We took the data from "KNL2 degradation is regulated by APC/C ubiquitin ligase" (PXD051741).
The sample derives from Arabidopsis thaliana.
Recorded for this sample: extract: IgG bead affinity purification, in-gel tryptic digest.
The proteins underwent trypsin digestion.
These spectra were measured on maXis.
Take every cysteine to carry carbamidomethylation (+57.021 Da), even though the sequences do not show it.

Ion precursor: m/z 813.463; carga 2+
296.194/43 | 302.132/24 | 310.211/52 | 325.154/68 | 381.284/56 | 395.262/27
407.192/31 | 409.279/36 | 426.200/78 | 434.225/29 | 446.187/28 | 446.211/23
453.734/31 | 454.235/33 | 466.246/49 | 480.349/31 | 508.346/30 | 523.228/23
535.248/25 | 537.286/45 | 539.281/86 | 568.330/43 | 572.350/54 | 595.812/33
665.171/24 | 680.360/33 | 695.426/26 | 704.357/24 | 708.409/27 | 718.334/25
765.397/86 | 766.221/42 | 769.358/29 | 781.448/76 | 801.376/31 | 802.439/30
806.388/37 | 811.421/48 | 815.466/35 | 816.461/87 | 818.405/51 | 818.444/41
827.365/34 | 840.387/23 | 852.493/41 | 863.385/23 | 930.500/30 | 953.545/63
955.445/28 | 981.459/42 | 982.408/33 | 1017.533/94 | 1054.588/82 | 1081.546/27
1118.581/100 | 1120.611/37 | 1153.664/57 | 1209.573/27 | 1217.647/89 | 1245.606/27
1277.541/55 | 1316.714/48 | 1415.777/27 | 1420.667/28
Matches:
- LPVVVTSQETNLVAR | 0.99
Calculated monoisotopic mass: 1624.9148 Da
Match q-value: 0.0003
Order taken from the database: L1-P2, E9-T10, N11-R15
Labelled peaks: internal-PVV (296.19), b3 (310.21), a4 (381.28), internal-PVVV (395.26), b4 (409.28), internal-TSQE (446.19), b5 (508.35), y5 (572.35), y7 (802.44), y8 (930.50), y9 (1017.53), b10 (1054.59), y10 (1118.58), y11 (1217.65), y12 (1316.71), y13 (1415.78)